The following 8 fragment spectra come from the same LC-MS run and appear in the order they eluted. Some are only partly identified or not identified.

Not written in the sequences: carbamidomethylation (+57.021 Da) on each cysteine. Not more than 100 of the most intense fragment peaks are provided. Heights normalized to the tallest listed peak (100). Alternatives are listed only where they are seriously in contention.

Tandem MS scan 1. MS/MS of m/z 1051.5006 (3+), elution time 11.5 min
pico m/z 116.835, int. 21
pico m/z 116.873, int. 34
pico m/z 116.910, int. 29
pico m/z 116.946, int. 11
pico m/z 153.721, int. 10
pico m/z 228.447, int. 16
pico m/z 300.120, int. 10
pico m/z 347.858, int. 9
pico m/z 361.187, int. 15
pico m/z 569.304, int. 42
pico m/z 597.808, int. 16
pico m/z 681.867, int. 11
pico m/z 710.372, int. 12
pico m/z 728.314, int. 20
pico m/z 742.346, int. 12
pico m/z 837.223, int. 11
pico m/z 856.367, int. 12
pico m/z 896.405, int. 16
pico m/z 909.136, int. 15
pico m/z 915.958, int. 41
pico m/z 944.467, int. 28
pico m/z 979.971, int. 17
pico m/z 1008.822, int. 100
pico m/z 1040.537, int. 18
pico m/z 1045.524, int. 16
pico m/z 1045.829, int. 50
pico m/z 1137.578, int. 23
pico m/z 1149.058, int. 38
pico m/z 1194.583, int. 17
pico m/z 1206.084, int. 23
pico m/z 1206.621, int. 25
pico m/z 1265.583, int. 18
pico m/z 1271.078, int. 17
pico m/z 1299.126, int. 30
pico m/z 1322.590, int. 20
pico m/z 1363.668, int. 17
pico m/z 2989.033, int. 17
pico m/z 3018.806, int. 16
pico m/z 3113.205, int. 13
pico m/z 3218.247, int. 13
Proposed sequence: GAP[Oxidation]GEKGEGGPP[Oxidation]GAAGPP[Oxidation]GGSGPAGPP[Oxidation]GPQGVKGER
Confidence: 0.30
Lower-ranked matches: other (confidence 0.70)
Fragment assignments: int P[Oxidation]GE at 300.120, y3 at 361.187, y11^2+ at 569.304, y12^2+ at 597.808, y14^2+ at 681.867, y15^2+ at 710.372, b8 at 742.346, b10 at 856.367, y20^2+ at 915.958, y21^2+ at 944.467, y22^2+ at 979.971, y34^3+ at 1008.822, y10 at 1040.537, prec-NH3^3+ at 1045.829, y11 at 1137.578, y26^2+ at 1149.058, y28^2+ at 1206.084, b15 at 1265.583, y30^2+ at 1299.126, b16 at 1322.590

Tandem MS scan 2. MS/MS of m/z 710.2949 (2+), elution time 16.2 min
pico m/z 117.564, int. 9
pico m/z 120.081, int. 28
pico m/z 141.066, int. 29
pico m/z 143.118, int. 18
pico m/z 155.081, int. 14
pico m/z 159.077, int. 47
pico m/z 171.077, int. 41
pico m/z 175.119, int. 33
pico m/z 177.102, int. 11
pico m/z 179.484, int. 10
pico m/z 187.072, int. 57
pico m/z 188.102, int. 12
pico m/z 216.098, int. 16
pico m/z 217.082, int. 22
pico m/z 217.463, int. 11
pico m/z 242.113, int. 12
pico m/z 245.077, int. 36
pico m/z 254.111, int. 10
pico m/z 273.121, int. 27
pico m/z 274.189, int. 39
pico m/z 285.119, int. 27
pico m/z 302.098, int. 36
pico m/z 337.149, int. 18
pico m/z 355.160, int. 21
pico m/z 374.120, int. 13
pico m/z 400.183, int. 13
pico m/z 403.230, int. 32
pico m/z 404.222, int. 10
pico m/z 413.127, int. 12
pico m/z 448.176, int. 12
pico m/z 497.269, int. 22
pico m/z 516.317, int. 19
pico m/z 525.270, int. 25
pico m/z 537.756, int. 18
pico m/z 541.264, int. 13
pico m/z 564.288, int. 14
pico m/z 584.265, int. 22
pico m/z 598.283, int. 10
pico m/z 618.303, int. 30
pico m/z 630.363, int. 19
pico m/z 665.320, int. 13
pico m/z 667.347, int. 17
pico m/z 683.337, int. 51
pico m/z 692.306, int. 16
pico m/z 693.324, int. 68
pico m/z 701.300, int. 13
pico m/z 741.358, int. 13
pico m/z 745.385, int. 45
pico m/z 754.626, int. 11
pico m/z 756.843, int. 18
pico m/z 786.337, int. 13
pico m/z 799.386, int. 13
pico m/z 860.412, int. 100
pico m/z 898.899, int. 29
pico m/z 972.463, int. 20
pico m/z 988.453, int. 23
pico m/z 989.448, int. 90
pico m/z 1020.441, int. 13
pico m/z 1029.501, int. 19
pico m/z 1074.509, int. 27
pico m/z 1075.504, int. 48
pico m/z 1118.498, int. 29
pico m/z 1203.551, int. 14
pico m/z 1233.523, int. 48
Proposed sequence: GEDEEDN[Deamidated]NLEVR
Confidence: 0.90
Lower-ranked matches: GEDEEDNN[Deamidated]LEVR (confidence 0.10)
Formula: C55H86N16O28
Share of listed intensity explained: 38%
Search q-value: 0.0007
Protein match: Dolichyl-diphosphooligosaccharide--protein glycosyltransferase subunit 1 (Rpn1, P07153)
Fragment assignments, assuming the first: a2 at 159.077, y1 at 175.119, b2 at 187.072, y2 at 274.189, b3 at 302.098, int EDE at 374.120, y3 at 403.230, b4-H2O at 413.127, y4 at 516.317, y5 at 630.363, y6 at 745.385, y7 at 860.412, y8 at 989.448, y9 at 1118.498, y10 at 1233.523

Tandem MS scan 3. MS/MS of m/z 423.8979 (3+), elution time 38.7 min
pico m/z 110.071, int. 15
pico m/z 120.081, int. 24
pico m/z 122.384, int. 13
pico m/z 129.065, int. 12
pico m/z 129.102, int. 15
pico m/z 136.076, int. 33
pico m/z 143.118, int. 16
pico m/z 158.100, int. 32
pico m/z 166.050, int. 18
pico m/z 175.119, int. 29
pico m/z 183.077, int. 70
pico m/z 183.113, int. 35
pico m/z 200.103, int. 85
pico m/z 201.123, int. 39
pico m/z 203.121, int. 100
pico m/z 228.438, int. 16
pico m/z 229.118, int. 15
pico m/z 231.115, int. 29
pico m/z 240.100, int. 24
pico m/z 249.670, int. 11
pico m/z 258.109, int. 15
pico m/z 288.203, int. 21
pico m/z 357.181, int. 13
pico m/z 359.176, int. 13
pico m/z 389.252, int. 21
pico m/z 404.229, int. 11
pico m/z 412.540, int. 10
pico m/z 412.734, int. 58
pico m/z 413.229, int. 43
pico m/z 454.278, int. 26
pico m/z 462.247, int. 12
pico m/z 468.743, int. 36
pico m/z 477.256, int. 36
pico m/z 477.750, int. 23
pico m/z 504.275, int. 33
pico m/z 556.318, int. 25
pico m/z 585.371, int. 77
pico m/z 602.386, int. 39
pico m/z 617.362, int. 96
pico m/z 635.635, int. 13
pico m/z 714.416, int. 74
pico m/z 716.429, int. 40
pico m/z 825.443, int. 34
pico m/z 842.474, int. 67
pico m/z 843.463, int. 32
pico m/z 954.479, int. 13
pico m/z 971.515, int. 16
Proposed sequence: AQVEQELT[Dehydrated]TLR
Confidence: 0.85
Lower-ranked matches: other (confidence 0.15)
Formula: C54H92N16O19
Share of listed intensity explained: 51%
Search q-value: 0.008
Protein match: Plectin (Plec, P30427)
Fragment assignments: y1 at 175.119, b2-NH3 at 183.077, b2 at 200.103, int VE-CO at 201.123, int VE at 229.118, int EQ-H2O at 240.100, int EQ at 258.109, y2 at 288.203, y3 at 389.252, y7-H2O^2+ at 412.734, y7-NH3^2+ at 413.229, y4-H2O at 454.278, y8-H2O^2+ at 477.256, y8-NH3^2+ at 477.750, y5 at 585.371, y6 at 714.416, y7-NH3 at 825.443, y7 at 842.474, y8 at 971.515

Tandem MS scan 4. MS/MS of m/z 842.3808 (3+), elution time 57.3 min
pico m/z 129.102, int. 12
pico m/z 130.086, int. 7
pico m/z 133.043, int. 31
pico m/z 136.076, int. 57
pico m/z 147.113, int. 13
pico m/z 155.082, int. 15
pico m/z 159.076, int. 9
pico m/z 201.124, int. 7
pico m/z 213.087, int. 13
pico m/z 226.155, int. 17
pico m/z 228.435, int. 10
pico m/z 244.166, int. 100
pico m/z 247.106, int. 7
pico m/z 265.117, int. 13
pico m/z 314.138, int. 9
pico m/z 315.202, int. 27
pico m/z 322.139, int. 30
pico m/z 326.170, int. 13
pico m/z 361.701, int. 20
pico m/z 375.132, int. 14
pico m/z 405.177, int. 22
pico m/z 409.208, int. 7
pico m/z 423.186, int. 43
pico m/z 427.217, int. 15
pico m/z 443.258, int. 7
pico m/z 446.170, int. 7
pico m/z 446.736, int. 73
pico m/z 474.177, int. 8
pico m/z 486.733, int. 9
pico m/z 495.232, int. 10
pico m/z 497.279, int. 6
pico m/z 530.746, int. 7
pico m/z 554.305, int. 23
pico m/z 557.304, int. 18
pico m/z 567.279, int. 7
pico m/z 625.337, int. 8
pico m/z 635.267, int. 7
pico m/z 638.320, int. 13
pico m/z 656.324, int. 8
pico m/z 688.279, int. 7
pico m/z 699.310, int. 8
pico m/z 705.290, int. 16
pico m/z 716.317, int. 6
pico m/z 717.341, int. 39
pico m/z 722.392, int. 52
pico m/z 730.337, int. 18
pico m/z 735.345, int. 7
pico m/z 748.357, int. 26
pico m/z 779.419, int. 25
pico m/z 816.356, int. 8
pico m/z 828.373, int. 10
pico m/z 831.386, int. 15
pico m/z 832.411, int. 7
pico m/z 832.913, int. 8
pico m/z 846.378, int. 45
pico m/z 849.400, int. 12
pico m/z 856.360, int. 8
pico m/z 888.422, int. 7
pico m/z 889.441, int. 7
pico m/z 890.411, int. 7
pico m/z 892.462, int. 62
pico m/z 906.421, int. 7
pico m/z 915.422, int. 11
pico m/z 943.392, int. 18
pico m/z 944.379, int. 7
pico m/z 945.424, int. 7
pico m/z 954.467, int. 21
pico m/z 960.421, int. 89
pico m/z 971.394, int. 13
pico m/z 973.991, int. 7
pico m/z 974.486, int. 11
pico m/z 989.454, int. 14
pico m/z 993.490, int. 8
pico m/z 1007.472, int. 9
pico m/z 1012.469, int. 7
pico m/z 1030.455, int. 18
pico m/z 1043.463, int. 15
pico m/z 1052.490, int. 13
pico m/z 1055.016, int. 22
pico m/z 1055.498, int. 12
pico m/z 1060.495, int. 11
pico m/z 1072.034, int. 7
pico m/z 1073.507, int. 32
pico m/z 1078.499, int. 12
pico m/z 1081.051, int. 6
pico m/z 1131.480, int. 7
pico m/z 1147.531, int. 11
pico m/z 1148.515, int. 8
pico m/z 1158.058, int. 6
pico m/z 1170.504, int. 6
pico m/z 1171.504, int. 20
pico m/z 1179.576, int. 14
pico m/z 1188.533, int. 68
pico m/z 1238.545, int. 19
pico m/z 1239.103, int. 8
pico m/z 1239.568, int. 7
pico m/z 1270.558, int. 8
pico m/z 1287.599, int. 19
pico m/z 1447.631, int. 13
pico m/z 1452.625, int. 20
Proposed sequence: TGYTPDITGTACVDLNECNQAPK
Confidence: 0.99
Formula: C104H165N29O40S2
Share of listed intensity explained: 61%
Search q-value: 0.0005
Protein match: Fibrillin-1 (Fbn1, A6HPX0)
Fragment assignments: y1-H2O at 129.102, y1-NH3 at 130.086, immonium C(cam) at 133.043, immonium Y at 136.076, y1 at 147.113, b2 at 159.076, int PD at 213.087, y2-H2O at 226.155, y2 at 244.166, int YT-H2O at 247.106, int YT at 265.117, y3 at 315.202, b3 at 322.139, int PDI at 326.170, int CVD at 375.132, b4-H2O at 405.177, b4 at 423.186, int TPDI at 427.217, y4 at 443.258, int ACVD at 446.170, int CNQA at 474.177, y5 at 557.304, b6 at 635.267, y6 at 717.341, b7-H2O at 730.337, b7 at 748.357, y7-H2O at 828.373, b8-H2O at 831.386, y7 at 846.378, b8 at 849.400, b9-H2O at 888.422, b9 at 906.421, y8-NH3 at 943.392, y8 at 960.421, b10-H2O at 989.454, b10 at 1007.472, y19-NH3^2+ at 1043.463, y9-H2O at 1055.498, b11-H2O at 1060.495, y9 at 1073.507, b11 at 1078.499, y10-H2O at 1170.504, y10-NH3 at 1171.504, y10 at 1188.533, b12 at 1238.545, y11-NH3 at 1270.558, y11 at 1287.599, y12 at 1447.631, b14 at 1452.625

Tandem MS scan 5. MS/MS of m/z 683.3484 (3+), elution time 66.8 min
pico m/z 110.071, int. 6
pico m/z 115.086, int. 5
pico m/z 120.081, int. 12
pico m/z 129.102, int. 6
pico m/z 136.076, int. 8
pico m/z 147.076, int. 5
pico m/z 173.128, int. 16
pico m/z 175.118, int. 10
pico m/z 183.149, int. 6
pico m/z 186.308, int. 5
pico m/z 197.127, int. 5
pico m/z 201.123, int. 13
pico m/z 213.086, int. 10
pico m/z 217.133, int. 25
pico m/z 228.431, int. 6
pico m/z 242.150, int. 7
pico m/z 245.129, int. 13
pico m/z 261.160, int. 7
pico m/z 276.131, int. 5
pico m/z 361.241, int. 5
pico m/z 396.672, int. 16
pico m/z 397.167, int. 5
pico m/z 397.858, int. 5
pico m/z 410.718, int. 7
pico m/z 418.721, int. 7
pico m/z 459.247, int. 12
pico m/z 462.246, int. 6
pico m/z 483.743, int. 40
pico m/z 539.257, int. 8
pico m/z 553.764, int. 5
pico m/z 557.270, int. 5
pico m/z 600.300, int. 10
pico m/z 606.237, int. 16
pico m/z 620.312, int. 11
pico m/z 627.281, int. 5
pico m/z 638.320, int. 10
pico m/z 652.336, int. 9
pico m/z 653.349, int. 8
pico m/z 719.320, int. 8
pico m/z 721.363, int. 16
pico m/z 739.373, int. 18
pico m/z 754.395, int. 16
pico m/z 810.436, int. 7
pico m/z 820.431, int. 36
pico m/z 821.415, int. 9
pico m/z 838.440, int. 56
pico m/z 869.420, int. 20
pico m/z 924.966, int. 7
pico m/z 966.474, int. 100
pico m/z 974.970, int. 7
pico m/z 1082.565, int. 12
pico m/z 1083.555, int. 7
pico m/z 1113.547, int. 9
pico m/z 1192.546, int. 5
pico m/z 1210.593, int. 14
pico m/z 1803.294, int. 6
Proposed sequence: VTGSGHISVPFPDTYEITK
Confidence: 0.99
Formula: C93H142N22O30
Share of listed intensity explained: 75%
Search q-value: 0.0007
Protein match: Signal peptidase complex subunit 3 (Spcs3, D3ZF12)
Cleavage: one end was not made by the enzyme
Fragment assignments: immonium H at 110.071, immonium F at 120.081, y1-H2O at 129.102, immonium Y at 136.076, a2 at 173.128, int VP at 197.127, b2 at 201.123, int PD at 213.086, int PF-CO at 217.133, int PF at 245.129, y3 at 361.241, b9-H2O^2+ at 410.718, b10-H2O^2+ at 459.247, y8^2+ at 483.743, b6 at 539.257, y9^2+ at 557.270, int PDTYE at 606.237, b7 at 652.336, y5 at 653.349, int PDTYEI at 719.320, b8-H2O at 721.363, b8 at 739.373, y6 at 754.395, b9-H2O at 820.431, b9 at 838.440, y7 at 869.420, y8 at 966.474, y18^2+ at 974.970, b11 at 1082.565, y9 at 1113.547, y10 at 1210.593

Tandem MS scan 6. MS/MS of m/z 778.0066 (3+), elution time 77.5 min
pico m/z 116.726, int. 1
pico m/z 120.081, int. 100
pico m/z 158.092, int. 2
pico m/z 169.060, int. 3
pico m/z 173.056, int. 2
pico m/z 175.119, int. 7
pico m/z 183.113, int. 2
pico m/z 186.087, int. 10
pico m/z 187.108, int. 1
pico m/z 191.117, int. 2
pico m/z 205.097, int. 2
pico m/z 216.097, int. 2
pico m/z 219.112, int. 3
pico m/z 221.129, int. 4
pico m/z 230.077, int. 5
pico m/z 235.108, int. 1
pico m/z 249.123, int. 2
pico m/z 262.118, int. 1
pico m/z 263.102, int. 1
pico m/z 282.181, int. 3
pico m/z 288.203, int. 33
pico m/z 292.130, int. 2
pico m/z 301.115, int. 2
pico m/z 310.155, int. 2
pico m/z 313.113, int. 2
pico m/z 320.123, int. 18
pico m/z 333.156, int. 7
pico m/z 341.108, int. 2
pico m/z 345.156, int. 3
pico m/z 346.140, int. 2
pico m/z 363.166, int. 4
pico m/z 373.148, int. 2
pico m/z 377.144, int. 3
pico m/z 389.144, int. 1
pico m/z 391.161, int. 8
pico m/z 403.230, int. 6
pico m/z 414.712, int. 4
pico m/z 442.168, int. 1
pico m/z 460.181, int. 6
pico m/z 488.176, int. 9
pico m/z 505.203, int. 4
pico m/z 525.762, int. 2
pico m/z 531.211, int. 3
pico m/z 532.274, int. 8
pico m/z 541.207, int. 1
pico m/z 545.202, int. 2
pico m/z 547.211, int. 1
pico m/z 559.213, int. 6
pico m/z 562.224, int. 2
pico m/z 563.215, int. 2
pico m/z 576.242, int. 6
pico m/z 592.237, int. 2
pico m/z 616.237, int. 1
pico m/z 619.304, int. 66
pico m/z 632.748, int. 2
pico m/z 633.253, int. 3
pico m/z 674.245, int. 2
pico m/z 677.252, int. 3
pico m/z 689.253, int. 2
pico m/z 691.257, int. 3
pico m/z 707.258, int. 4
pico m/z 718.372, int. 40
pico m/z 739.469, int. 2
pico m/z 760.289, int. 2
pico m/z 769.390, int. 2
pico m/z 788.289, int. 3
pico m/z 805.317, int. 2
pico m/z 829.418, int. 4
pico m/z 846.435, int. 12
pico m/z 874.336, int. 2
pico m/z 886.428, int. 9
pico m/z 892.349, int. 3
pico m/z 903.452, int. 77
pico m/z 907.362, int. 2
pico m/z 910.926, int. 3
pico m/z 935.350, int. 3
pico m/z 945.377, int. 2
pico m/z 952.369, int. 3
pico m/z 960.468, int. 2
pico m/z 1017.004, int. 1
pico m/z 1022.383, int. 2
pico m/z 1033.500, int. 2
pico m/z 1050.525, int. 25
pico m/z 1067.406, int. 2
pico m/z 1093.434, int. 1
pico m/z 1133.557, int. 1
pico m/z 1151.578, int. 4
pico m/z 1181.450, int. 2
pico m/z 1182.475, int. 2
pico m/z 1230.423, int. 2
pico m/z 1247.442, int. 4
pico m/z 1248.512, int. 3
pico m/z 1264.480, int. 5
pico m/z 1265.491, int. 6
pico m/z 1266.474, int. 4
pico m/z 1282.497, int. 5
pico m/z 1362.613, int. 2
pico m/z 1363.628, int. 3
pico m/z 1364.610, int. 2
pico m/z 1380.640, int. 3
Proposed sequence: GDFANAN[Deamidated]NFDNTFGQVSEDLR
Confidence: 0.95
Lower-ranked matches: GDFANANN[Deamidated]FDNTFGQVSEDLR (confidence 0.05)
Formula: C99H142N28O38
Share of listed intensity explained: 83%
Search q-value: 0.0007
Protein match: Fibrinogen alpha chain (Fga, P06399)
Fragment assignments, assuming the first: immonium F at 120.081, y1-NH3 at 158.092, b2 at 173.056, y1 at 175.119, int AN at 186.087, int VS at 187.108, int FA-CO at 191.117, int FG at 205.097, int NT at 216.097, int FA at 219.112, int TF-CO at 221.129, int N[Deamidated]N at 230.077, int DF-CO at 235.108, int TF at 249.123, int NF at 262.118, int DF at 263.102, y2 at 288.203, a3 at 292.130, int NAN[Deamidated] at 301.115, y5^2+ at 310.155, b3 at 320.123, int FAN at 333.156, a4 at 363.166, b4-H2O at 373.148, int N[Deamidated]NF at 377.144, b4 at 391.161, y3 at 403.230, y7-H2O^2+ at 414.712, b5-NH3 at 488.176, b5 at 505.203, y9^2+ at 525.762, y4 at 532.274, b6-NH3 at 559.213, b6 at 576.242, y5 at 619.304, b7-NH3 at 674.245, y6 at 718.372, b8-NH3 at 788.289, b8 at 805.317, y7 at 846.435, y8-NH3 at 886.428, y8 at 903.452, b9-NH3 at 935.350, y9-NH3 at 1033.500, y9 at 1050.525, b10 at 1067.406, y10-H2O at 1133.557, y10 at 1151.578, b11 at 1181.450, b12-H2O at 1264.480, b12-H2O isotope at 1265.491, b12 at 1282.497, y12 at 1380.640

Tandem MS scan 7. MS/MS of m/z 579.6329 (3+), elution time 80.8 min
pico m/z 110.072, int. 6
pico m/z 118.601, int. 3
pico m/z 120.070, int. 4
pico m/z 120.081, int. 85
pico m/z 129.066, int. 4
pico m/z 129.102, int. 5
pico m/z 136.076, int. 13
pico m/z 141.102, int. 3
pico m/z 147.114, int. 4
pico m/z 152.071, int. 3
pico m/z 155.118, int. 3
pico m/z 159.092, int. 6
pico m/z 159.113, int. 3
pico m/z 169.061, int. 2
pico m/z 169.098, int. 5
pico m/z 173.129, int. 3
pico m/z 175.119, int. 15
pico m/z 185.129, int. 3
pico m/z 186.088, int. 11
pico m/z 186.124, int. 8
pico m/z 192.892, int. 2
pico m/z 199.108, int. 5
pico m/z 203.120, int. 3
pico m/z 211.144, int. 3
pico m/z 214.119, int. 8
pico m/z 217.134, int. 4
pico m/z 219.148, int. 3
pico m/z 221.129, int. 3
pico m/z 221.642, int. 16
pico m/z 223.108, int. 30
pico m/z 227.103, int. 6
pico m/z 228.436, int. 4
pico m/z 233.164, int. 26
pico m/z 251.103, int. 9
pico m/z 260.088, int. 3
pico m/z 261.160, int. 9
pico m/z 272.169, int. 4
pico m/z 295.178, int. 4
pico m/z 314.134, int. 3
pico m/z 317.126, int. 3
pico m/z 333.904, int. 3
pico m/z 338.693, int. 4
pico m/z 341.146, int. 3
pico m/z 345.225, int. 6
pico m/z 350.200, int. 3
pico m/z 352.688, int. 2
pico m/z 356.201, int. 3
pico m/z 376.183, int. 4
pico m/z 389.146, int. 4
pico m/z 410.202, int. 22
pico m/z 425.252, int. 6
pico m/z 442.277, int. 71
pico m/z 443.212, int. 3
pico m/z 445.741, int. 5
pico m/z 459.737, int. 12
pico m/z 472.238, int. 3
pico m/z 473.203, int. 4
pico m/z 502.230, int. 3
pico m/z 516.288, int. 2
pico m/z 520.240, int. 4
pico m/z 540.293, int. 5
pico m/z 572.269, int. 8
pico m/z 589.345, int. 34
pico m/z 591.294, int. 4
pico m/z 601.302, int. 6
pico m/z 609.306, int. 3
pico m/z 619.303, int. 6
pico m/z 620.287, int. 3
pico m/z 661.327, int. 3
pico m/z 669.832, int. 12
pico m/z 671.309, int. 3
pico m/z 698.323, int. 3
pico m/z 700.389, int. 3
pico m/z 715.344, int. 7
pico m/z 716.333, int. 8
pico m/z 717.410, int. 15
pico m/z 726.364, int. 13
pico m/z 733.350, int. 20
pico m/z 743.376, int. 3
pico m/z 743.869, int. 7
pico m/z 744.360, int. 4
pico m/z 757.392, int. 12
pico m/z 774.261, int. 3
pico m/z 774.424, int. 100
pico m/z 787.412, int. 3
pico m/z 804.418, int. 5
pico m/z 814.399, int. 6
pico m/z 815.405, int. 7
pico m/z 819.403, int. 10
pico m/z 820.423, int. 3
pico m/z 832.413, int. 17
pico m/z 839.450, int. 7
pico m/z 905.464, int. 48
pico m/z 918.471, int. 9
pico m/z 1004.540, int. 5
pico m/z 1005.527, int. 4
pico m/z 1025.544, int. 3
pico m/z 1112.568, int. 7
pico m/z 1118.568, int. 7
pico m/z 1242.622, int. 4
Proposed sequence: LFDGSVNVMGQFPAVR
Confidence: 0.99
Formula: C78H121N21O22S
Share of listed intensity explained: 63%
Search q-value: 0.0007
Cleavage: one end was not made by the enzyme
Fragment assignments: immonium F at 120.081, int PA-CO at 141.102, int PA at 169.098, y1 at 175.119, int GQ at 186.088, int VN-CO at 186.124, int VN at 214.119, y4^2+ at 221.642, a2 at 233.164, int DGS at 260.088, b2 at 261.160, y5^2+ at 295.178, int MGQ at 317.126, y3 at 345.225, b3 at 376.183, y4-NH3 at 425.252, y4 at 442.277, b5-H2O at 502.230, b5 at 520.240, y5 at 589.345, b6-H2O at 601.302, b6 at 619.303, b7-H2O at 715.344, b7-NH3 at 716.333, y6 at 717.410, b7 at 733.350, y7-NH3 at 757.392, y7 at 774.424, b8-H2O at 814.399, b8-NH3 at 815.405, b8 at 832.413, y8 at 905.464, y9 at 1004.540, y10 at 1118.568

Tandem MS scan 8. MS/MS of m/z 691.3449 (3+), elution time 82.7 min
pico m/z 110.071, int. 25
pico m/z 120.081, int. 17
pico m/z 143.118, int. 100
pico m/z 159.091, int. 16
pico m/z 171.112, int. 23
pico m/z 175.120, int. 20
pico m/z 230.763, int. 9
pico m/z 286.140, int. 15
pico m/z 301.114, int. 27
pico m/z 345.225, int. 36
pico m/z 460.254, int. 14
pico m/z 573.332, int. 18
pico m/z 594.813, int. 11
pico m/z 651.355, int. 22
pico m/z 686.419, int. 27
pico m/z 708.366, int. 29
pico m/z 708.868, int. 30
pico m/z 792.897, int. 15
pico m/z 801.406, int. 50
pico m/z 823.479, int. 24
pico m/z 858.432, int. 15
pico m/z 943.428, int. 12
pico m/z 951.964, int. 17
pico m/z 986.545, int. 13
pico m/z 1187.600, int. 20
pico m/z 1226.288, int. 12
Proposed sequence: GLDGQWDLSNYHLLDLGR
Confidence: 0.99
Formula: C92H138N26O29
Share of listed intensity explained: 81%
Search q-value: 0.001
Fragment assignments: immonium H at 110.071, a2 at 143.118, immonium W at 159.091, b2 at 171.112, y1 at 175.120, b3 at 286.140, int DGQ at 301.114, y3 at 345.225, y4 at 460.254, y5 at 573.332, y6 at 686.419, y12^2+ at 708.366, y12^2+ isotope at 708.868, y13-NH3^2+ at 792.897, y13^2+ at 801.406, y7 at 823.479, y8 at 986.545, y10 at 1187.600

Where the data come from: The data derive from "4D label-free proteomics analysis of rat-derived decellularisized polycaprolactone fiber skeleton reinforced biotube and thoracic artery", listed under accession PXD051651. The sample originates from Rattus norvegicus. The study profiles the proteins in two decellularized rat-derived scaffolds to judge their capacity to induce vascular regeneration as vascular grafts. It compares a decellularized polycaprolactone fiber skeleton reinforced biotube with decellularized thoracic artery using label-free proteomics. The sample: material: decellularized polycaprolactone fiber reinforced biotube. The digest was prepared with trypsin. Precursors were fragmented using HCD; instrument: Orbitrap Fusion.